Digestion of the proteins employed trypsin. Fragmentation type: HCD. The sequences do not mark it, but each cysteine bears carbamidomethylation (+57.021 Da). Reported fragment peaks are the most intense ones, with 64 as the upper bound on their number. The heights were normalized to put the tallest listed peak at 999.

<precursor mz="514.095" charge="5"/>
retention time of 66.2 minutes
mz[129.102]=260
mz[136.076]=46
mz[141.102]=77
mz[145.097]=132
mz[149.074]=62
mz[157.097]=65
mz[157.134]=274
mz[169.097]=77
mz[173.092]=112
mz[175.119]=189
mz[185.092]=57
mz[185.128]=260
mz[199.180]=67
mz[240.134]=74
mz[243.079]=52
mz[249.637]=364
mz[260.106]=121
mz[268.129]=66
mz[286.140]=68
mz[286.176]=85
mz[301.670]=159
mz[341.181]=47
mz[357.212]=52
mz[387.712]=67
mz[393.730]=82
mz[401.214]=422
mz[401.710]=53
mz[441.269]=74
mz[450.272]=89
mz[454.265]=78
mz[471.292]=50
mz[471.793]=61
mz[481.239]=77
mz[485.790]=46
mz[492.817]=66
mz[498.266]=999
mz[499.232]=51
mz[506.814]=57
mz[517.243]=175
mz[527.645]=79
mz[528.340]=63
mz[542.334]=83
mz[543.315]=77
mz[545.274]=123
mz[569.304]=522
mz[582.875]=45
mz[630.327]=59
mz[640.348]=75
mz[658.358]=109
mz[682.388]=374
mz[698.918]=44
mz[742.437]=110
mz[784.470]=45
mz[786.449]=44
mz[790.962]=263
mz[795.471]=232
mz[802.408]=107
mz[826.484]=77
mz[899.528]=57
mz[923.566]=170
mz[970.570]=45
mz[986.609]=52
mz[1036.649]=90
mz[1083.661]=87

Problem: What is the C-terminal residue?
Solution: That is arginine (R).

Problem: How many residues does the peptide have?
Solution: Its length is 23 residues.

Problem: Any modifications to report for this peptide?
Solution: None.

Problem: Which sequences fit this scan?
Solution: MQKEITALAPSTMKIKIIAPPER
Estimated confidence: confident

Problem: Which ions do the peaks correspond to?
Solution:
141.102	AP-CO internal
145.097	TA-CO internal
157.097	PS-CO internal
157.134	AL-CO internal
169.097	AP internal
173.092	TA internal
175.119	y1
185.092	PS internal
185.128	AL internal
243.079	b2-NH3
249.637	y4²⁺
260.106	b2
268.129	PST-H2O internal
286.140	PST internal
286.176	ITA internal
357.212	TALA internal
401.214	y3
401.710	b7²⁺
481.239	y4-NH3
498.266	y4
499.232	b4-H2O
517.243	b4
527.645	y14³⁺
545.274	PSTMK internal
569.304	y5
582.875	y10²⁺
630.327	b5
658.358	PSTMKI internal
682.388	y6
698.918	y12²⁺
742.437	y13²⁺
790.962	y14²⁺
795.471	y7
802.408	b7
826.484	y15²⁺
923.566	y8
1036.649	y9